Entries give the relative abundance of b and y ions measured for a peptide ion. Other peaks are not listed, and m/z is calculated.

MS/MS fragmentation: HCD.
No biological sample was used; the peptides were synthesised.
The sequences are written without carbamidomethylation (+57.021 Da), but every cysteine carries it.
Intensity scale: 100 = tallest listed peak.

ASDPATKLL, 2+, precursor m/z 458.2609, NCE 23
132.102 21 y(1)+
159.076 18 b(2)+
245.186 5 y(2)+
274.103 26 b(3)+
321.713 76 y(6)++
371.156 2 b(4)+
373.281 5 y(3)+
379.226 56 y(7)++
392.714 6 b(8)++
422.742 5 y(8)++
442.193 2 b(5)+
474.329 8 y(4)+
543.241 4 b(6)+
545.366 11 y(5)+
642.419 100 y(6)+
671.336 6 b(7)+
757.445 30 y(7)+
784.420 23 b(8)+
844.477 6 y(8)+

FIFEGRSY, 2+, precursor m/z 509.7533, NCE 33
182.081 2 y(1)+
261.160 10 b(2)+
269.113 1 y(2)+
379.677 2 y(6)++
482.236 21 y(4)+
611.278 19 y(5)+
758.347 100 y(6)+
871.431 6 y(7)+

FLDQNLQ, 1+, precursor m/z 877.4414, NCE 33
147.076 72 y(1)+
260.160 36 y(2)+
261.160 99 b(2)+
376.187 100 b(3)+
504.245 62 b(4)+
618.288 63 b(5)+
731.372 46 b(6)+

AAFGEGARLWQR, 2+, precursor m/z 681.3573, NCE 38
143.081 23 b(2)+
175.119 100 y(1)+
290.150 7 b(3)+
303.178 10 y(2)+
347.171 8 b(4)+
415.243 3 y(6)++
443.754 55 y(7)++
489.257 19 y(3)+
536.786 11 y(9)++
602.341 27 y(4)+
610.320 18 y(10)++
645.839 7 y(11)++
760.374 12 b(8)+
873.458 6 b(9)+
1059.537 12 b(10)+
1072.565 6 y(9)+
1187.596 17 b(11)+

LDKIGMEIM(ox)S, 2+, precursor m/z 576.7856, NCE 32
106.050 18 y(1)+
229.118 23 b(2)+
253.085 100 y(2)+
357.213 21 b(3)+
366.169 23 y(3)+
394.205 13 b(7)++
470.297 43 b(4)+
527.319 10 b(5)+
658.359 15 b(6)+
787.402 93 b(7)+
900.486 48 b(8)+
924.453 43 y(8)+
1039.480 26 y(9)+

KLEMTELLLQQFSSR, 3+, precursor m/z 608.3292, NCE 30
175.119 6 y(1)+
242.186 1 b(2)+
248.629 1 y(4)++
262.151 10 y(2)+
312.659 2 y(5)++
349.183 30 y(3)+
366.683 1 b(6)++
371.229 4 b(3)+
376.688 5 y(6)++
423.225 6 b(7)++
433.230 6 y(7)++
479.768 6 b(8)++
489.772 2 y(8)++
496.251 62 y(4)+
502.269 4 b(4)+
536.310 2 b(9)++
624.310 88 y(5)+
664.368 2 b(11)++
732.360 41 b(6)+
737.902 2 b(12)++
752.369 100 y(6)+
845.444 79 b(7)+
865.453 50 y(7)+
958.528 78 b(8)+
978.537 7 y(8)+
1071.612 17 b(9)+
1199.670 4 b(10)+

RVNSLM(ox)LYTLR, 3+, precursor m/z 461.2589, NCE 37
175.119 32 y(1)+
256.177 6 b(2)+
285.672 2 b(5)++
288.203 8 y(2)+
370.220 19 b(3)+
389.251 41 y(3)+
457.252 100 b(4)+
552.314 59 y(4)+
570.336 58 b(5)+
665.398 48 y(5)+
717.371 17 b(6)+
812.433 6 y(6)+
830.455 2 b(7)+